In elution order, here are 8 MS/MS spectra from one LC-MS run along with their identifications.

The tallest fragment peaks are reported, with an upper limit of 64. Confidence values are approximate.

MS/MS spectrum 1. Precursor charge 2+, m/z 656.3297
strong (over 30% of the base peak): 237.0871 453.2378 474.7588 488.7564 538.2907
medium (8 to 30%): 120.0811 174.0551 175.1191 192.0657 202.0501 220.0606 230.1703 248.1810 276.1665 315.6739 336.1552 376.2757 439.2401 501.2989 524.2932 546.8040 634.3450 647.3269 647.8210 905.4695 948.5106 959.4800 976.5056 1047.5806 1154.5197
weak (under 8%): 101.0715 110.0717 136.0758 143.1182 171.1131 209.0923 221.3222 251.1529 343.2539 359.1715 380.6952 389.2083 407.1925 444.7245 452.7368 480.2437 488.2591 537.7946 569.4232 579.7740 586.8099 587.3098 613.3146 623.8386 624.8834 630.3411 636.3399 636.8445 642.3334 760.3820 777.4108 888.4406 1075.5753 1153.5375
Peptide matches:
1. (+229.16)-RDEFQAVW(+31.99) [good, 90%]
Modified residues: a TMT 6/10/11-plex tag on the N-terminus and dioxidation on W8 | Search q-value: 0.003 | Organism: Oceanidesulfovibrio marinus
Matched peaks: b6^2 = 488.7564, b5^2 = 453.2378, b7^2 = 538.2907, y1 = 237.0871, y2 = 336.1552, b6 = 976.5056, tag ion = 230.1703, imm. F = 120.0811, a6 = 948.5106, precursor-17^2 = 647.8210, b2 = 501.2989, b5 = 905.4695, b6-17 = 959.4800, precursor-18^2 = 647.3269, a7 = 1047.5806, b4^2 = 389.2083, b5-17 = 888.4406, b7 = 1075.5753, b3-17 = 613.3146, b5-17^2 = 444.7245, y3 = 407.1925, imm. Q = 101.0715, b4-17 = 760.3820, b4 = 777.4108, b6-17^2 = 480.2437, int(AV) = 171.1131, b3 = 630.3411, b4-17^2 = 380.6952, int(AV-28) = 143.1182

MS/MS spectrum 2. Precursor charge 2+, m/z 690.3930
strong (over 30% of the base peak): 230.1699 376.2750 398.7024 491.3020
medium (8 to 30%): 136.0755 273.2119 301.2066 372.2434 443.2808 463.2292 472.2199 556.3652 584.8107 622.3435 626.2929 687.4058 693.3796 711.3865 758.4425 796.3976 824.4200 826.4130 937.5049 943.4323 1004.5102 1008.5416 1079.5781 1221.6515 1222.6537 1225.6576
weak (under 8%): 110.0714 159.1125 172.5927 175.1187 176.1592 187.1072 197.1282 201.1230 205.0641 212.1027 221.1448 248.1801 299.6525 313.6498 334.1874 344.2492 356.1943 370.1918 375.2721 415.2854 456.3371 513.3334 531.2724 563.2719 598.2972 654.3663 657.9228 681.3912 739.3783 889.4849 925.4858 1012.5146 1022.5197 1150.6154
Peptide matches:
1. (+229.16)-AAALMAMDK(+229.16) [firm, 99%]
Modified residues: a TMT 6/10/11-plex tag on the N-terminus and a TMT 6/10/11-plex tag on K9 | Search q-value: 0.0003 | Peptide ends: one end was not made by the enzyme
Matched peaks: y1 = 376.2750, tag ion = 230.1699, y2 = 491.3020, b3 = 443.2808, b4 = 556.3652, b1 = 301.2066, b2 = 372.2434, y4 = 693.3796, y5 = 824.4200, b8 = 1004.5102, b5 = 687.4058, b6 = 758.4425, y6 = 937.5049, y8 = 1079.5781, y3 = 622.3435, a1 = 273.2119, y7 = 1008.5416, a2 = 344.2492, precursor-18^2 = 681.3912, b7 = 889.4849, a3 = 415.2854

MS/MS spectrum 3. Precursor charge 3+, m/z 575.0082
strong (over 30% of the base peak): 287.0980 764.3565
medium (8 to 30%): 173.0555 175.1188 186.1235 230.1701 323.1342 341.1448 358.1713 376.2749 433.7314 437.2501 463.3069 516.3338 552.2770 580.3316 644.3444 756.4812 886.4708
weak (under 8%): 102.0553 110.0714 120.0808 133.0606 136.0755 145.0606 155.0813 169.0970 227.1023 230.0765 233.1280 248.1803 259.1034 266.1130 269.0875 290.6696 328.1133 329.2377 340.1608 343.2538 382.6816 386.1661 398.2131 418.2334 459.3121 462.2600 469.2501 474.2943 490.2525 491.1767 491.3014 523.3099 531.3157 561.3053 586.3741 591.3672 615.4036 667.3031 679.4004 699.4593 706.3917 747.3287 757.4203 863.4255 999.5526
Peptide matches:
1. (+229.16)-VLSGLGPYDQSK(+229.16) selected as M+1 [good, 90%]
Modified residues: a TMT 6/10/11-plex tag on the N-terminus and a TMT 6/10/11-plex tag on K12 | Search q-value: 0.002 | Organism: Oceanidesulfovibrio marinus
Matched peaks: y1 = 376.2749, tag ion = 230.1701, b6 = 756.4812, y2 = 463.3069, b4 = 586.3741, imm. Y = 136.0755, y4 = 706.3917, b1 = 329.2377, b5 = 699.4593, y3 = 591.3672

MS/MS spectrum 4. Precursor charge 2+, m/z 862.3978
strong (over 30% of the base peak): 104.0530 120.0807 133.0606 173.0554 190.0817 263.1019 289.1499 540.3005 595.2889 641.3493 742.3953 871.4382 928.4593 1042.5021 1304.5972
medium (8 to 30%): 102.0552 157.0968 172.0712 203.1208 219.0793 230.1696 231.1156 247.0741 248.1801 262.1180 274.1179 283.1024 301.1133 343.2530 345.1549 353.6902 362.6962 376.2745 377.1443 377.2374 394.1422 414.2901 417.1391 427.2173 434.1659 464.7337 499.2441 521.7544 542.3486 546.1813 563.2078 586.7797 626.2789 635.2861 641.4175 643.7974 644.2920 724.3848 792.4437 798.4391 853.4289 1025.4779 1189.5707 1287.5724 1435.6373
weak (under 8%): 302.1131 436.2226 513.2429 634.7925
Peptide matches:
1. (+229.16)-FYTTEGNFDMVGN [firm, 99%]
Modified residues: a TMT 6/10/11-plex tag on the N-terminus | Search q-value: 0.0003 | Peptide ends: one end was not made by the enzyme
Matched peaks: imm. F = 120.0807, b5 = 871.4382, b9 = 1304.5972, y1 = 133.0606, imm. M = 104.0530, y2 = 190.0817, b7 = 1042.5021, b4 = 742.3953, b3 = 641.3493, b6 = 928.4593, y3 = 289.1499, y2-17 = 173.0554, b2 = 540.3005, int(FD) = 263.1019, int(GNFD) = 434.1659, y2-18 = 172.0712, tag ion = 230.1696, int(DM) = 247.0741, b1 = 377.2374, int(MV-28) = 203.1208, b4-18 = 724.3848, b10 = 1435.6373, int(NFD) = 377.1443, int(NF) = 262.1180, int(MV) = 231.1156, imm. E = 102.0552, int(EGN-18) = 283.1024, int(DM-28) = 219.0793, b8 = 1189.5707, b9-17 = 1287.5724, int(EGN) = 301.1133, int(VG) = 157.0968, b7-17 = 1025.4779, int(FDM) = 394.1422, b5-18 = 853.4289

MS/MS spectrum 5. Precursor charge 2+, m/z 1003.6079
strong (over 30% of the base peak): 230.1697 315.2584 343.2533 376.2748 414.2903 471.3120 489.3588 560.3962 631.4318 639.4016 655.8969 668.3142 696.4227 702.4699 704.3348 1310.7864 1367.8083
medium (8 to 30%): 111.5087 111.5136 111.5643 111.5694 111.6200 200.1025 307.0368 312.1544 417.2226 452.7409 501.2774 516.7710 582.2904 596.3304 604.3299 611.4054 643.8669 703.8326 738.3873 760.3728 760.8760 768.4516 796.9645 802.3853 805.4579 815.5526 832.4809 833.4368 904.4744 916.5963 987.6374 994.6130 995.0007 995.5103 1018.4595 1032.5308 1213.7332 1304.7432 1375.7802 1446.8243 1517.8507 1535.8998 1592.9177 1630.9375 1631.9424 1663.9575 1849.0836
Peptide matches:
1. (+229.16)-IAGPAGPPEATIAAALK(+229.16) [firm, 99%]
Modified residues: a TMT 6/10/11-plex tag on the N-terminus and a TMT 6/10/11-plex tag on K17 | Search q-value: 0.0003 | Organism: Oceanidesulfovibrio marinus | Peptide ends: one end was not made by the enzyme
Matched peaks: tag ion = 230.1697, b6 = 696.4227, y1 = 376.2748, b1 = 343.2533, b2 = 414.2903, b3 = 471.3120, b5 = 639.4016, y2 = 489.3588, y11 = 1310.7864, a1 = 315.2584, y3 = 560.3962, y12 = 1367.8083, y11^2 = 655.8969, y5 = 702.4699, y4 = 631.4318, y16 = 1663.9575, y15 = 1592.9177, y14 = 1535.8998, y10 = 1213.7332, a5 = 611.4054, y15^2 = 796.9645, y14^2 = 768.4516, y8 = 987.6374, y7 = 916.5963, y6 = 815.5526, b15 = 1517.8507, b16+i = 1631.9424, y16^2 = 832.4809, b14 = 1446.8243, b16 = 1630.9375, b13 = 1375.7802, b12 = 1304.7432

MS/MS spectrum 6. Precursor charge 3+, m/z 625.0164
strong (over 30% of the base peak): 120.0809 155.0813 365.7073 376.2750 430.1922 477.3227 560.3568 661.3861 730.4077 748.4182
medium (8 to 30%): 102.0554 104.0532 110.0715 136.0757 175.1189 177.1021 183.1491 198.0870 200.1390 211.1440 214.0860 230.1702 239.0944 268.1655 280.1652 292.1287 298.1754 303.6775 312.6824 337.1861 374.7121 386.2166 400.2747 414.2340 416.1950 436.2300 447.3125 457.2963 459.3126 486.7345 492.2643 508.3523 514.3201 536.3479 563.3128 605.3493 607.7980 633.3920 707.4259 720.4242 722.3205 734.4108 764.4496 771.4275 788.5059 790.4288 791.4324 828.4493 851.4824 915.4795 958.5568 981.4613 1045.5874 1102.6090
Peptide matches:
1. (+229.16)-GIGGFSPLSGFM(+15.99)TK(+229.16) [firm, 99%]
Modified residues: a TMT 6/10/11-plex tag on the N-terminus, oxidation on M12 and a TMT 6/10/11-plex tag on K14 | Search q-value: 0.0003 | Organism: Oceanidesulfovibrio marinus | Peptide ends: one end was not made by the enzyme
Matched peaks: b6 = 748.4182, imm. F = 120.0809, y2 = 477.3227, y1 = 376.2750, b6-18 = 730.4077, b5 = 661.3861, y3-64 = 560.3568, int(PL-28) = 183.1491, tag ion = 230.1702, y6-64 = 851.4824, y5-64 = 764.4496, y3-18^2 = 303.6775, b4 = 514.3201, y6 = 915.4795, imm. M = 104.0532, a6 = 720.4242, b8 = 958.5568, int(PL) = 211.1440, y5 = 828.4493, b10 = 1102.6090, int(SPL-18) = 280.1652, int(SPL) = 298.1754, y3^2 = 312.6824, y2-18 = 459.3126, b9 = 1045.5874, a5 = 633.3920, y4-64 = 707.4259, y4 = 771.4275, y8^2 = 563.3128, y4^2 = 386.2166, b2 = 400.2747, b3 = 457.2963, int(GFS) = 292.1287

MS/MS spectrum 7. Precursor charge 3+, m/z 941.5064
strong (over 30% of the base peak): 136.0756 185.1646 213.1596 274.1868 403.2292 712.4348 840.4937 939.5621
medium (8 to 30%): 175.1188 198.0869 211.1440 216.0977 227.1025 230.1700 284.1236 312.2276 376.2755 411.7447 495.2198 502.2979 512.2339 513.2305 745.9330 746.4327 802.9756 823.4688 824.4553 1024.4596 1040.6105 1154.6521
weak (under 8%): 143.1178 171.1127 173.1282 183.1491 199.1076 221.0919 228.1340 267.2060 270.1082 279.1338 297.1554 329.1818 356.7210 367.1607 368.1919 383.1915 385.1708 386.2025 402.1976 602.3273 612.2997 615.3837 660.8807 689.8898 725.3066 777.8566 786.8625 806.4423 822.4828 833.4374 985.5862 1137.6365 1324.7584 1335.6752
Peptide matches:
1. LVVPEGTQPDGLEYGLNTVQPLVEVR [firm, 99%]
Modified residues: none | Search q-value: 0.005 | Organism: Oceanidesulfovibrio marinus
Matched peaks: y6 = 712.4348, b2 = 213.1596, y7 = 840.4937, imm. Y = 136.0756, a2 = 185.1646, y3 = 403.2292, y2 = 274.1868, y8 = 939.5621, int(PEGTQ) = 513.2305, y10 = 1154.6521, y1 = 175.1188, y9 = 1040.6105, b3 = 312.2276, b8 = 824.4553, y7-17 = 823.4688, int(NT) = 216.0977, y4 = 502.2979, y7-18^2 = 411.7447, int(PE) = 227.1025, int(PDGLE) = 512.2339, int(NT-18) = 198.0869, int(PEG) = 284.1236, int(PL) = 211.1440, y12 = 1324.7584, y7-18 = 822.4828, int(LN) = 228.1340, y6^2 = 356.7210, b13 = 1335.6752, int(PEGT) = 385.1708, int(GL-28) = 143.1178, int(GL) = 171.1127, b8-18 = 806.4423, int(VPEG) = 383.1915, y5 = 615.3837, int(PDG) = 270.1082, int(PL-28) = 183.1491, int(YG) = 221.0919, int(LNT) = 329.1818, y3-17 = 386.2025, int(PE-28) = 199.1076

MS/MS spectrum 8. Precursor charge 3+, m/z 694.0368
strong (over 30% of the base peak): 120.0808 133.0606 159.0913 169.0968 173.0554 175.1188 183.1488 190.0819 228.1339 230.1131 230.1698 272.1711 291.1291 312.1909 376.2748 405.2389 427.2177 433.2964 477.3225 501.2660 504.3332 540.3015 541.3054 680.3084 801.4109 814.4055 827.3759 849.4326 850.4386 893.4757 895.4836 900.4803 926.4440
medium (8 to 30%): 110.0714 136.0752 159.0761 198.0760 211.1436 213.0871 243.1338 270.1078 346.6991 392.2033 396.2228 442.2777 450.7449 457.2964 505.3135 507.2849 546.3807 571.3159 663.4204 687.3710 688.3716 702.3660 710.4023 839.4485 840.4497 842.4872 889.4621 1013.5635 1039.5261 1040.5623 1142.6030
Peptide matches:
1. (+229.16)-YGDDFVILLNEEGLPR selected as M+1 [firm, 99%]
Modified residues: a TMT 6/10/11-plex tag on the N-terminus | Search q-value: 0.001 | Organism: Oceanidesulfovibrio marinus
Matched peaks: imm. F = 120.0808, tag ion = 230.1698, b6 = 926.4440, b5 = 827.3759, y7 = 814.4055, y1 = 175.1188, y2 = 272.1711, b4 = 680.3084, b7 = 1039.5261, imm. Y = 136.0752, y9 = 1040.5623, y4 = 442.2777, y5 = 571.3159

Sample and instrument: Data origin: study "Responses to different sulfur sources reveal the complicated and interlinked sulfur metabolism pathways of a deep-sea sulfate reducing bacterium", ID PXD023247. Derived from Oceanidesulfovibrio marinus. The proteins were cleaved with trypsin. Note that the data were acquired on Q Exactive Plus with HCD fragmentation.